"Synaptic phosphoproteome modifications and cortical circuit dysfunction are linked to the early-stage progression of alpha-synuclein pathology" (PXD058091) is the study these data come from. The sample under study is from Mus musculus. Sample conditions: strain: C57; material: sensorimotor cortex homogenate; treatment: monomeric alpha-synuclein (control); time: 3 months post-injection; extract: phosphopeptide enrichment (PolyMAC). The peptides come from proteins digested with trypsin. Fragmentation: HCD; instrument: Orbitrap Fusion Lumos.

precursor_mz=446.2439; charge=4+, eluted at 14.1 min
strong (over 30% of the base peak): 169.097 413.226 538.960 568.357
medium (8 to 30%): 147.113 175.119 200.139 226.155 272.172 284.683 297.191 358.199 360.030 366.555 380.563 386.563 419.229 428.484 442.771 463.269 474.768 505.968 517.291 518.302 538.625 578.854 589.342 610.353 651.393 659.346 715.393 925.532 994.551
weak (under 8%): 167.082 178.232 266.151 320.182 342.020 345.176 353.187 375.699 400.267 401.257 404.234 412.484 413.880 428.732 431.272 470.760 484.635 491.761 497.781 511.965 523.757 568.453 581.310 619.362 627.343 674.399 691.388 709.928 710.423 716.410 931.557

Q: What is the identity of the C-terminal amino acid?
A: It is arginine (R).

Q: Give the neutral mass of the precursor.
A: 1780.946 Da, the result of (m/z minus 1.00728) times 4.

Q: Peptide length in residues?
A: Number of residues: 16.

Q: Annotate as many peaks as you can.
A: {"175.119": "y1", "272.172": "y2", "400.267": "y3", "568.357": "y5", "284.683": "y5^2", "715.393": "y6", "358.199": "y6^2", "925.532": "y8", "463.269": "y8^2", "659.346": "y11^2", "538.625": "y14^3", "428.484": "y15^4", "169.097": "b2", "266.151": "b3", "651.393": "y6-64", "431.272": "y8-64^2", "994.551": "y9-98", "497.781": "y9-98^2", "610.353": "y11-98^2", "627.343": "y11-64^2", "674.399": "y12-98^2", "200.139": "int AK", "226.155": "int KP", "297.191": "int PAK", "428.732": "y15^4 13C", "538.960": "y14^3 13C"}

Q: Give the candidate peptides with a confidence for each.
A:
- APPAKPKS(ph)PLM(ox)PAKPR - very strong